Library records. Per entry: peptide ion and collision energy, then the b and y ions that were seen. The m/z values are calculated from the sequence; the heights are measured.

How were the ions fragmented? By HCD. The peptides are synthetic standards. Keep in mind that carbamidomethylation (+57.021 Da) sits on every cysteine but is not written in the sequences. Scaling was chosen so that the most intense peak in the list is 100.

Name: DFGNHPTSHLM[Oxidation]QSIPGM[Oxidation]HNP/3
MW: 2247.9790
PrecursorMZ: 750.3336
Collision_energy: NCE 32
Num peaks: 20
116.071 37 y1
230.114 28 y2
263.103 21 b2
320.124 19 b3
367.172 34 y3
385.167 13 b7++
434.167 8 b4
497.212 55 b9++
553.754 42 b10++
571.226 76 b5
627.272 65 b11++
668.279 92 b6
691.301 100 b12++
697.321 25 y12++
734.817 59 b13++
791.359 42 y14++
839.887 16 y15++
868.398 36 y8
965.438 15 y17++
1106.501 16 b10

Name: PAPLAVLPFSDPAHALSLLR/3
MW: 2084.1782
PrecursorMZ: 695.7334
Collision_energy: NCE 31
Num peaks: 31
169.097 17 b2
175.119 7 y1
266.150 4 b3
288.203 2 y2
379.234 5 b4
405.253 10 y7++
450.271 9 b5
488.319 6 y4
489.298 21 y9++
546.812 2 y10++
549.340 7 b6
590.328 7 y11++
601.403 7 y5
662.424 4 b7
663.862 5 y12++
672.440 13 y6
712.388 100 y13++
768.930 27 y14++
809.499 8 y7
818.464 6 y15++
853.983 10 y16++
880.536 3 y8
910.525 4 y17++
959.051 3 y18++
977.589 28 y9
994.570 1 y19++
1092.616 4 y10
1179.648 8 y11
1326.716 3 y12
1423.769 19 y13
1536.853 1 y14

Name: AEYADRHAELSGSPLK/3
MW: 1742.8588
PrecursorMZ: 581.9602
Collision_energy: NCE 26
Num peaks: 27
147.113 13 y1
201.087 26 b2
351.213 1 y7++
357.250 7 y3
364.150 6 b3
422.191 17 b7++
457.709 14 b8++
501.303 7 y5
519.783 1 y10++
522.231 29 b9++
550.214 4 b5
578.773 13 b10++
588.335 19 y6
597.833 14 y11++
622.289 5 b11++
650.799 5 b12++
655.347 10 y12++
690.865 40 y13++
694.315 26 b13++
701.419 17 y7
742.842 6 b14++
772.397 100 y14++
799.384 14 b15++
830.462 14 y8
836.918 10 y15++
843.374 7 b7
901.499 7 y9

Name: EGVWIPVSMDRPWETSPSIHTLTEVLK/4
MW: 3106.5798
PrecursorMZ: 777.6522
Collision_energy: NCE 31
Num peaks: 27
147.113 8 y1
187.071 11 b2
260.197 6 y2
286.140 13 b3
359.265 3 y3
470.777 6 y8++
472.219 17 b4
585.303 11 b5
589.356 3 y5
619.361 13 y11++
662.877 3 y12++
702.440 4 y6
713.401 3 y13++
776.395 7 y20+++
777.922 21 y14++
803.487 8 y7
809.418 4 y21+++
841.769 100 y22+++
879.463 8 y23+++
940.546 8 y8
997.539 3 y17++
1084.528 3 b19++
1140.662 3 y10
1164.089 15 y20++
1213.623 3 y21++
1237.715 6 y11
1262.149 10 y22++

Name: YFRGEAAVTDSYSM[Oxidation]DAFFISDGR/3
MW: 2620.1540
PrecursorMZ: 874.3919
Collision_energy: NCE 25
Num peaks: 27
175.119 8 y1
232.140 19 y2
347.167 18 y3
434.199 100 y4
547.283 51 y5
555.764 9 b10++
587.763 8 y10++
599.280 12 b11++
631.280 10 y11++
694.352 78 y6
712.811 6 y12++
724.341 17 b6
795.378 24 b7
841.420 80 y7
855.359 23 b15++
890.878 14 b16++
894.447 55 b8
912.457 32 y8
964.412 16 b17++
995.495 7 b9
1027.484 48 y9
1110.521 14 b10
1174.520 22 y10
1197.553 37 b11
1261.552 47 y11
1360.617 28 b12
1447.649 6 b13

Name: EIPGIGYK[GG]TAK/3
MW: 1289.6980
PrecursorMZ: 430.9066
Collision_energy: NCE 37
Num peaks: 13
147.113 69 y1
218.150 44 y2
243.134 19 b2
319.198 100 y3
362.703 9 y5++
447.756 3 y7++
524.793 15 y9++
561.336 59 y4
724.399 45 y5
730.377 8 b7
781.420 92 y6
894.504 31 y7
951.526 53 y8

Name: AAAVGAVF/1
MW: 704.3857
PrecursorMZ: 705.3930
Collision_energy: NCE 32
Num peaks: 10
143.081 13 b2
166.086 3 y1
214.119 75 b3
265.155 17 y2
313.187 19 b4
370.208 58 b5
393.213 3 y4
441.246 100 b6
492.282 4 y5
540.314 11 b7

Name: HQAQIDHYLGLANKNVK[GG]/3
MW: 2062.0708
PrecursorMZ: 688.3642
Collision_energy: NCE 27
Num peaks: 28
261.156 52 y1
266.125 30 b2
360.224 15 y2
415.699 100 b7++
465.220 5 b4
474.267 11 y3
497.230 89 b8++
553.773 51 b9++
582.283 54 b10++
602.362 8 y4
638.825 40 b11++
674.344 20 b12++
685.881 10 y11++
693.331 30 b6
716.405 16 y5
731.365 10 b13++
787.442 34 y6
795.413 6 b14++
830.390 27 b7
852.434 20 b15++
899.484 35 y15++
901.968 37 b16++
957.548 76 y8
963.513 22 y16++
993.454 5 b8
1070.632 36 y9
1163.559 5 b10
1233.695 11 y10